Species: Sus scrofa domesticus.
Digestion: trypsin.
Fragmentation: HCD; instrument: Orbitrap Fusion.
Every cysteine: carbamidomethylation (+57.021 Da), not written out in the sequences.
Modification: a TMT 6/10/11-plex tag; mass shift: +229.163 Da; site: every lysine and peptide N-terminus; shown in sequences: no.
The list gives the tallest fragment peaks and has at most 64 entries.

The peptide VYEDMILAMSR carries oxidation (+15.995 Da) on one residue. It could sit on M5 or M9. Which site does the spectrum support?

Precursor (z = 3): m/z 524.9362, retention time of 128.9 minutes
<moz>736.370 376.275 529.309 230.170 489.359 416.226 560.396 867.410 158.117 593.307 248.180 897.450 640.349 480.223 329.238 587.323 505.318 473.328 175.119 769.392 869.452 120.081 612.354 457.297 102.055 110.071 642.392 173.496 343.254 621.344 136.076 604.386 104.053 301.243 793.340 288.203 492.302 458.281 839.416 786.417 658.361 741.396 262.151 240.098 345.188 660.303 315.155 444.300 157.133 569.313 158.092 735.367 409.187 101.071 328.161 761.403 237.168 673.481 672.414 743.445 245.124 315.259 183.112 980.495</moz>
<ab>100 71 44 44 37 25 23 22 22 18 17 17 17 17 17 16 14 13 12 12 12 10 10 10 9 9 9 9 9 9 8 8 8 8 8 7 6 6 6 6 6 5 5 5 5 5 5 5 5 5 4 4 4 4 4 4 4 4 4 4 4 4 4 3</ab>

There is a fit between y4 at 480.223, y5 at 593.307 and b5 at 867.410 and M9, and none between y4 at 480.223, y5 at 593.307 and b5 at 867.410 and M5. The modification lies on M9, hence VYEDMILAM(ox)SR.

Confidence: firm
Ions assigned:
| m/z | ion |
|---|---|
| 736.370 | b4 |
| 529.309 | y5-CH4SO |
| 230.170 | tag ion |
| 416.226 | y4-CH4SO |
| 867.410 | b5 |
| 593.307 | y5 |
| 480.223 | y4 |
| 329.238 | b1 |
| 175.119 | y1 |
| 102.055 | imm(E) |
| 642.392 | y6-CH4SO |
| 621.344 | b3 |
| 136.076 | imm(Y) |
| 104.053 | imm(M) |
| 301.243 | a1 |
| 492.302 | b2 |
| 839.416 | a5 |
| 262.151 | y2 |
| 345.188 | y6-NH3^2 |
| 158.092 | y1-NH3 |
| 409.187 | y3 |
| 245.124 | y2-NH3 |
| 980.495 | b6 |